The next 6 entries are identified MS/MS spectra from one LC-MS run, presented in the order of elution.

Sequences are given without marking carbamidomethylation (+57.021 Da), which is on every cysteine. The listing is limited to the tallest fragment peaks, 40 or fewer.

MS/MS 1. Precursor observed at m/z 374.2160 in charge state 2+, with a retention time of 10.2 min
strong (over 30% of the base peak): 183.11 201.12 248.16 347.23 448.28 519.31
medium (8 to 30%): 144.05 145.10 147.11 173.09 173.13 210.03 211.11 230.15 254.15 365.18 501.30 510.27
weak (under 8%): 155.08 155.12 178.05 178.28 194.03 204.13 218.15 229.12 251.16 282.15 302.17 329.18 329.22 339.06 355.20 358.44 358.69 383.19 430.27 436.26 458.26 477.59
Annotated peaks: [(147.11, "y1 +K"), (248.16, "y2 +T"), (347.23, "y3 +V"), (448.28, "y4 +T"), (519.31, "y5 +A"), (229.12, "b2 +EV"), (230.15, "y2-H2O"), (329.22, "y3-H2O"), (430.27, "y4-H2O"), (501.30, "y5-H2O"), (251.16, "y5-H2O 2+"), (211.11, "b2-H2O"), (282.15, "b3-H2O"), (383.19, "b4-H2O"), (201.12, "a2"), (145.10, "internal AT-CO"), (155.08, "internal AT-H2O"), (173.09, "internal AT"), (302.17, "internal TVT")]
Likeliest peptide: EVATVTK, probability 0.98
Modified residues: none; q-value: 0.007

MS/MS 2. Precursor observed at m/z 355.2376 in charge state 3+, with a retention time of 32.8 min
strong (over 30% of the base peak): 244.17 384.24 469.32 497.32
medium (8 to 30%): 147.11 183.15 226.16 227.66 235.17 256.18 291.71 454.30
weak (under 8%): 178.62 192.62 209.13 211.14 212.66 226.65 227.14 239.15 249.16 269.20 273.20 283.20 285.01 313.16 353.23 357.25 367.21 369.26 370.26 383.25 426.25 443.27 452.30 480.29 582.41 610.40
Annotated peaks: [(147.11, "y1 +K"), (244.17, "y2 +P"), (357.25, "y3 +L"), (454.30, "y4 +P"), (227.66, "y4 2+"), (256.18, "b2 +VR"), (384.24, "b3 +Q"), (192.62, "b3 2+"), (497.32, "b4 +L"), (249.16, "b4 2+"), (610.40, "b5 +L"), (226.16, "y2-H2O"), (227.14, "y2-NH3"), (239.15, "b2-NH3"), (367.21, "b3-NH3"), (480.29, "b4-NH3"), (469.32, "a4"), (582.41, "a5"), (183.15, "internal LP-CO"), (211.14, "internal LP")]
Likeliest peptide: VRQLLPLPK, probability 0.99
Modified residues: none; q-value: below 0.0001

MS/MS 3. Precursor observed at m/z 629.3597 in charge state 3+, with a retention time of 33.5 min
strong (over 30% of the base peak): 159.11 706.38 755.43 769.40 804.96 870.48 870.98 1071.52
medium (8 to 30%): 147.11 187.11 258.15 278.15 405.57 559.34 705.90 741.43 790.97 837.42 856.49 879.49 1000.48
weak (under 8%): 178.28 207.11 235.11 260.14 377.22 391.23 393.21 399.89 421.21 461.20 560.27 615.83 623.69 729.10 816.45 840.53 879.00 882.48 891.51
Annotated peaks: [(147.11, "y1 +K"), (278.15, "y2 +M"), (377.22, "y3 +V"), (891.51, "y8"), (559.34, "y10 2+ +LI"), (769.40, "b7"), (882.48, "b8 +L"), (705.90, "b13 2+"), (755.43, "b14 2+ +V"), (804.96, "b15 2+ +V"), (870.48, "b16 2+ +M"), (260.14, "y2-H2O"), (623.69, "precursor-NH3 3+"), (870.98, "b16 2+ isotope")]
Likeliest peptide: VRQQAADLISRTAVVMK, probability 0.90
Modified residues: none; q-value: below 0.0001
Apparently also in the isolation window: SVAYMPYAEVK (2+), giving b2 187.11, b3 258.15, b4 421.21, y6 706.38, y7 837.42, y8 1000.48, y9 1071.52

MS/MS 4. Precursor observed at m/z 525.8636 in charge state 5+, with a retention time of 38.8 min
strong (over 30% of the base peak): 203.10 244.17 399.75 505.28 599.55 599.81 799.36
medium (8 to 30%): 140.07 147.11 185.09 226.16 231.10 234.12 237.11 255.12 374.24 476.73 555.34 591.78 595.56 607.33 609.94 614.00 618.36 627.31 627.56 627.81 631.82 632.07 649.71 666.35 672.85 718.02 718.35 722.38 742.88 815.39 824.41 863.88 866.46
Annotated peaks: [(147.11, "y1 +K"), (244.17, "y2 +P"), (399.75, "y6 2+"), (607.33, "y9 2+ +YHD"), (672.85, "y10 2+ +M"), (722.38, "y11 2+ +V"), (231.10, "b2 +TE"), (591.78, "b10 2+"), (609.94, "b15 3+"), (226.16, "y2-H2O"), (203.10, "a2"), (555.34, "internal WRLV")]
Likeliest peptide: TESEAREIEHVMYHDWRLVPK, probability 0.90
Modified residues: none; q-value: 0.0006; Taxon: Homo sapiens

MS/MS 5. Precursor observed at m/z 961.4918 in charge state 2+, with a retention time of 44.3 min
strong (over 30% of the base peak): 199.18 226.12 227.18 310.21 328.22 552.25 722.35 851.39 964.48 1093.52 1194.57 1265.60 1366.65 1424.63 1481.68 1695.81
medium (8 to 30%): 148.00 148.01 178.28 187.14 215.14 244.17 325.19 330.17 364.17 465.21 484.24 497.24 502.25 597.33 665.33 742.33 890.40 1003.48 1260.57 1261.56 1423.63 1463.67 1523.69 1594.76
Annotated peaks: [(364.17, "y3 +GCK"), (465.21, "y4 +T"), (552.25, "y5 +S"), (665.33, "y6 +L"), (722.35, "y7 +G"), (851.39, "y8 +E"), (964.48, "y9 +I"), (1093.52, "y10 +E"), (1194.57, "y11 +T"), (1265.60, "y12 +A"), (1366.65, "y13 +T"), (1481.68, "y14 +D"), (1594.76, "y15 +L"), (1695.81, "y16 +T"), (227.18, "b2 +II"), (328.22, "b3 +T"), (1463.67, "y14-H2O"), (310.21, "b3-H2O"), (199.18, "a2"), (187.14, "internal IT-CO"), (215.14, "internal IT"), (330.17, "internal TLD")]
Likeliest peptide: IITLDTATEIEGLSTGCK, probability 0.99
Modified residues: only the fixed ones; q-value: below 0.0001

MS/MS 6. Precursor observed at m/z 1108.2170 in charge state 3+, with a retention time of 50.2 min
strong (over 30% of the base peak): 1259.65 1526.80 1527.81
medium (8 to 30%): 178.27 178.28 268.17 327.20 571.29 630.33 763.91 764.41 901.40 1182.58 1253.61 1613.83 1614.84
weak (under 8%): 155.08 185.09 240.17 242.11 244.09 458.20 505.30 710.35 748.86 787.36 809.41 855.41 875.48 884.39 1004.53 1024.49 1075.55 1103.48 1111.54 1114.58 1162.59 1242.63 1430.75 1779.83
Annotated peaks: [(505.30, "y5"), (875.48, "y8 +EQL"), (1004.53, "y9 +E"), (1075.55, "y10 +A"), (1162.59, "y11 +S"), (1259.65, "y12 +P"), (630.33, "y12 2+"), (1526.80, "y15 +PGI"), (763.91, "y15 2+"), (1613.83, "y16 +S"), (185.09, "b2 +SP"), (458.20, "b4 +SW"), (571.29, "b5 +I"), (787.36, "b7 +SE"), (901.40, "b8 +N"), (1111.54, "b10 +PL"), (1182.58, "b11 +A"), (1253.61, "b12 +A"), (1242.63, "y12-NH3"), (1779.83, "b17-NH3"), (155.08, "internal PG"), (242.11, "internal SPG"), (244.09, "internal EN"), (268.17, "internal PGI"), (764.41, "y15 2+ isotope"), (1527.81, "y15 isotope"), (1614.84, "y16 isotope")]
Likeliest peptide: SPSWISENPLAANENVSPGIPSAEEQLSSIAK, probability 0.99
Modified residues: none; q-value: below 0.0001; Taxon: Homo sapiens

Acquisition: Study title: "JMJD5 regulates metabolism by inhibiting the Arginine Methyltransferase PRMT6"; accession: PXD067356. The study's record names Homo sapiens and Mus musculus. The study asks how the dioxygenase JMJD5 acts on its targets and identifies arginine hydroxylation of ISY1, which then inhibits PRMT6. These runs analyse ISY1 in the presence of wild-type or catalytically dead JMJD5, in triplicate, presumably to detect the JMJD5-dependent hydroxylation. PAC digest on HILIC beads (KingFisher) with trypsin; nanoLC on 25 cm Aurora C18 column, 70 min gradient; Orbitrap Fusion Lumos, DIA mode (45 windows). Conditions of this sample: genotype: JMJD5 catalytically dead mutant. The proteins were cleaved with trypsin. Which instrument and fragmentation? Orbitrap Fusion Lumos and HCD.